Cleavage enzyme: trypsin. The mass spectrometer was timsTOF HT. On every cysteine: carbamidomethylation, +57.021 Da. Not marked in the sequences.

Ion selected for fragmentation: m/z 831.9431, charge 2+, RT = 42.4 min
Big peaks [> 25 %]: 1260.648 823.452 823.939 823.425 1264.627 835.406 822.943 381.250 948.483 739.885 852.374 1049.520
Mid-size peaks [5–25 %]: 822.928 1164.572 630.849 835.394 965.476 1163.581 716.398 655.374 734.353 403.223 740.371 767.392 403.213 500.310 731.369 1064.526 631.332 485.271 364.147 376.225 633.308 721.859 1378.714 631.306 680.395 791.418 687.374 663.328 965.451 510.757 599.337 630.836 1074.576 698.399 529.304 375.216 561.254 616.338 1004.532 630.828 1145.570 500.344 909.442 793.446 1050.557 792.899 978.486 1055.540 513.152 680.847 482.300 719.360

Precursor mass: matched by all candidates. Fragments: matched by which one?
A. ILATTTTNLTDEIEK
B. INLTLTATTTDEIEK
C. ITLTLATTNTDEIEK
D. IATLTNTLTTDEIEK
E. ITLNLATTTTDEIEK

Candidate D, IATLTNTLTTDEIEK.

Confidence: near certain
Fragment annotation:
633.308 y5
734.353 y6
835.406 y7
948.483 y8
1049.520 y9
1163.581 y10
1264.627 y11
739.885 y13^2
500.310 b5
1145.570 y10-18
680.847 y12-17^2
731.369 y13-17^2
381.250 b4-18
482.300 b5-18
822.943 prec-18^2
823.425 prec-17^2
823.452 prec-18^2 iso1